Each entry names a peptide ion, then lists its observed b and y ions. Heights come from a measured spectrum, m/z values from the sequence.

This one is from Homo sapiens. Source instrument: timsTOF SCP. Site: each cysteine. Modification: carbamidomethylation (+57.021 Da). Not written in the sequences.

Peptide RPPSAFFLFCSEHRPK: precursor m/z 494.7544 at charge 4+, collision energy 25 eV
254.161 214 b2
328.679 235 b6++
400.267 91 y3
402.214 153 b7++
438.246 243 b4
457.219 287 y7++
509.283 999 b5
530.753 913 y8++
537.326 166 y4
587.295 790 y9++
656.352 469 b6
660.830 446 y10++
666.368 107 y5
734.364 355 y11++
753.400 394 y6
769.882 153 y12++
803.420 182 b7
813.398 134 y13++
913.431 71 y7
915.449 16 b15++
916.504 130 b8
1060.499 62 y8

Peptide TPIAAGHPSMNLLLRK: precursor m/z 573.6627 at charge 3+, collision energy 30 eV
312.192 625 b3
383.229 741 b4
416.298 496 y3
511.287 666 b6
529.382 693 y4
536.321 999 y9++
604.850 945 y10++
633.361 571 y11++
642.466 571 y5
648.346 129 b7
668.880 734 y12++
704.398 904 y13++
756.509 646 y6
760.940 761 y14++
809.466 564 y15++
974.582 442 y8
1071.634 415 y9
1208.693 190 y10

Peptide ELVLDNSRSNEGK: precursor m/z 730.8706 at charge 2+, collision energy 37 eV
243.134 732 b2
342.202 712 b3
891.428 999 y8
1006.455 692 y9
1119.539 336 y10

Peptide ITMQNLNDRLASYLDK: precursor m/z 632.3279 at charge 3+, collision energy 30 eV
215.139 490 b2
474.238 412 b4
543.772 505 b9++
597.809 490 y10++
625.319 182 y5
654.351 342 y11++
696.356 293 y6
711.373 420 y12++
775.402 412 y13++
840.922 999 y14++
891.446 824 y15++

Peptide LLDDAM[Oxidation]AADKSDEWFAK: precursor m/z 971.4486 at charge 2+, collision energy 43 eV
457.229 902 b4
675.302 958 b6
680.340 763 y5
746.339 638 b7
817.376 291 b8
882.399 916 y7
1010.494 680 y8
1196.558 999 y10
1262.557 971 b12

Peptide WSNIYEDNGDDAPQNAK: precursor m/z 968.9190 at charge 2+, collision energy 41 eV
388.162 481 b3
501.246 547 b4
557.304 685 y5
628.341 452 y6
664.309 408 b5
743.368 999 y7
793.352 467 b6
858.395 379 y8
915.417 430 y9
1022.421 139 b8
1029.460 591 y10
1144.487 430 y11
1273.529 394 y12
1309.497 408 b11
1436.592 474 y13

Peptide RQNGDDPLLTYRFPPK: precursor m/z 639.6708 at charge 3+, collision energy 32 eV
343.646 804 b6++
392.173 405 b7++
488.287 268 y4
511.295 999 y8++
616.364 626 y10++
644.388 379 y5
686.285 216 b6
788.897 510 b13++
807.451 242 y6
896.422 242 b8
908.499 315 y7
1021.583 347 y8
1134.667 189 y9